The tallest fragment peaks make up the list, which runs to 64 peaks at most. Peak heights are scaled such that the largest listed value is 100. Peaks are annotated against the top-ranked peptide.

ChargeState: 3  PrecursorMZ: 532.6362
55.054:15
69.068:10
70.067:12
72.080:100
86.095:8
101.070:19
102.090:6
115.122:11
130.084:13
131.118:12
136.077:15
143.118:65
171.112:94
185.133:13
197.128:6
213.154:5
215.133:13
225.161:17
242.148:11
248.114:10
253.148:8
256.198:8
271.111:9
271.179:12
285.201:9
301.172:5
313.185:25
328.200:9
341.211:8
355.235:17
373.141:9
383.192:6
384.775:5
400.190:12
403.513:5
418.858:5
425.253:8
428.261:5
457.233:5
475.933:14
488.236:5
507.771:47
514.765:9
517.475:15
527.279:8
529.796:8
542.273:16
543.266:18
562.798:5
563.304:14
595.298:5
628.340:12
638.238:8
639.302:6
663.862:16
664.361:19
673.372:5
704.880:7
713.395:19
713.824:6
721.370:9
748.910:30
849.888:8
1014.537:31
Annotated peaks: {"y4+": 542.27, "y8+": 1014.54, "y8++": 507.77, "y10++ +LQ": 628.34, "y11++ +A": 663.86, "y12++ +V": 713.40, "y12+++": 475.93, "y13++ +A": 748.91, "b2+ +VA": 171.11, "y9-H2O++": 562.80, "y12-NH3++": 704.88, "a2+": 143.12, "int(LQ)": 242.15, "int(ALQ)": 313.19, "int(AVAL)": 355.24, "immonium P": 70.07, "immonium V": 72.08, "immonium L/I": 86.10, "immonium Q": 101.07, "immonium Y": 136.08, "y11++ 13C": 664.36}
Matches:
* VAVALQPYLVHETR | 0.90
PTMs: none
Calculated monoisotopic mass: 1594.8831 Da
Precursor mass error: +2.3 ppm
Intensity explained: 60%
Backbone bonds with an ion: 6 of 13
Protein match: HEAT repeat containing protein (HFX_4074, I3R958)
Residues: 66-79
Taxon: Haloferax mediterranei
Measured neutral mass: 1594.887 Da
Order taken from the database: L5-Q6, P7-V10, H11-R14

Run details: The sample comes from Haloferax mediterranei ATCC 33500. Sample conditions: strain: R-4 (ATCC 33500); material: membrane fraction (detergent micelles); genotype: wild type; treatment: anaerobic with 50 mM nitrate (denitrifying); time: 6 days anaerobic incubation; medium: 20% salt water with 0.5% yeast extract; extract: Triton X-100 solubilised membrane proteins; method: reversed-phase peptide LC, positive ESI QTOF, Auto MS/MS. Proteins were proteolysed with trypsin. Peptides were fragmented with CID.